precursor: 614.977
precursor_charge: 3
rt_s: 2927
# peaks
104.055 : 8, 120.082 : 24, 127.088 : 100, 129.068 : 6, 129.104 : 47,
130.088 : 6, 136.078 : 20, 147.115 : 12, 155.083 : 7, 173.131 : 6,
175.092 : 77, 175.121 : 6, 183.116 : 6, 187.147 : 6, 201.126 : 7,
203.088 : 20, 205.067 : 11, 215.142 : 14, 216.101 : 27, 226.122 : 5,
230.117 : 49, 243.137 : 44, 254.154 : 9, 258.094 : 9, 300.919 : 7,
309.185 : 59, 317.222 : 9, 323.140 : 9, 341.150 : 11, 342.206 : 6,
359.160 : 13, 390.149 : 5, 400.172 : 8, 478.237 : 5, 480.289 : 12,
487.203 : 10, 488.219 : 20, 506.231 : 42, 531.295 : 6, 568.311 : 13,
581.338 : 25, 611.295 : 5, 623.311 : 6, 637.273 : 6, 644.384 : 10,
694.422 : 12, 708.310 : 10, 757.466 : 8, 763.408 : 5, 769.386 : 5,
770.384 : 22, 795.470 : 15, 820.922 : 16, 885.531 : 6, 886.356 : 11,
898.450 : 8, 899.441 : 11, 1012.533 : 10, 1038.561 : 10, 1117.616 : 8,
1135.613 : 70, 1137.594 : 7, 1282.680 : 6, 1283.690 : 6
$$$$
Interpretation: AMDDKFPGGETLTYGLK [confident, 99%]
Modifications: none
Molecular formula: C82H127N19O27S
Cleavages seen: 11 of 16
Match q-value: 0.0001
Labelled peaks:
147.12	y1
317.22	y3
480.29	y4
581.34	y5
694.42	y6
795.47	y7
1038.56	y10
1135.61	y11
568.31	y11++
1282.68	y12
763.41	y14++
820.92	y15++
203.09	b2
708.31	b6
129.10	y1-H2O
130.09	y1-NH3
175.09	a2
341.15	internal PGGE
359.16	internal DDK
506.23	internal DDKF
104.06	imm. M
120.08	imm. F
136.08	imm. Y
1283.69	y12 isotope

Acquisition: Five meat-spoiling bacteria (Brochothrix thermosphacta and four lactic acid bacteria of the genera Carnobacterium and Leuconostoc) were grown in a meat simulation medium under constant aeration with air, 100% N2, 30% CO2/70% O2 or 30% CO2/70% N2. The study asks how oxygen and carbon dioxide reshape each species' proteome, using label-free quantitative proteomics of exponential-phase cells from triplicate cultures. The sample: material: bacterial cells; medium: meat simulation medium; time: exponential growth phase. Enzymatic digestion was performed using trypsin. Acquisition details: instrument Q Exactive HF-X, fragmentation HCD.